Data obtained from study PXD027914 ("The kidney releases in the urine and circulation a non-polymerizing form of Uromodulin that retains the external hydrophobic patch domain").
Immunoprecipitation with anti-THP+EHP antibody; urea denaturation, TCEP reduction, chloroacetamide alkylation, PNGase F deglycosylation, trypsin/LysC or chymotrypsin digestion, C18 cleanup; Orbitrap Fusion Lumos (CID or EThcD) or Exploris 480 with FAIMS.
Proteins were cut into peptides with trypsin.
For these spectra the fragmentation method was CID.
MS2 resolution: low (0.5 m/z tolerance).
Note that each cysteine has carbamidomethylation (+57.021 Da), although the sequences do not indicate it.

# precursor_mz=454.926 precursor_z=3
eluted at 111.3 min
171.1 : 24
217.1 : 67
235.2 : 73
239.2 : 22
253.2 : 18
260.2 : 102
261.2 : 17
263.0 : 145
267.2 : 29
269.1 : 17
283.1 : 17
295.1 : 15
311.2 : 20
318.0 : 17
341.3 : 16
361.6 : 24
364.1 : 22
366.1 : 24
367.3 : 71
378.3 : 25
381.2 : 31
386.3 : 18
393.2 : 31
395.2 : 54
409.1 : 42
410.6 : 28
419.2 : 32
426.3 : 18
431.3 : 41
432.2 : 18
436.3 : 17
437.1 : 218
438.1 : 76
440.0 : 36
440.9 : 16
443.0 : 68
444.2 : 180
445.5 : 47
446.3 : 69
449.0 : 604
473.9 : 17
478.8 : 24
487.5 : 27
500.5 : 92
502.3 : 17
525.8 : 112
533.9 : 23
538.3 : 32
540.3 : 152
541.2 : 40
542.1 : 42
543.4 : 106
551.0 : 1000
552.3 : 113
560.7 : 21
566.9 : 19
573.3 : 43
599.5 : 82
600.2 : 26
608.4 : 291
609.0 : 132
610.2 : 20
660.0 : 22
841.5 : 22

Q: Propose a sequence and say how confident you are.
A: {"FDTLDRLLELK": 0.99}

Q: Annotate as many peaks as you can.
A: 551.0 [y(9) 2+] | 449.0 [prec-H2O 3+] | 608.4 [y(10) 2+] | 444.2 [y(7) 2+] | 263.0 [b(2)] | 609.0 [b(10) 2+] | 543.4 [b(9)-H2O 2+] | 260.2 [y(2)] | 500.5 [y(8) 2+] | 235.2 [a(2)] | 431.3 [b(7) 2+] | 364.1 [b(3)]

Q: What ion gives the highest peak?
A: m/z 551.0 = y(9) 2+; the last 9 residues (TLDRLLELK), charge 2+.

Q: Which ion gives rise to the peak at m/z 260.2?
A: m/z 260.2 is due to y(2), that is, the last 2 residues (LK), charge 1+.

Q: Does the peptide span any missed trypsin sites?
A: Yes, 1; the enzyme did not cut after R6.

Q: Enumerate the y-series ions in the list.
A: y2, y7, y8, y9 and y10.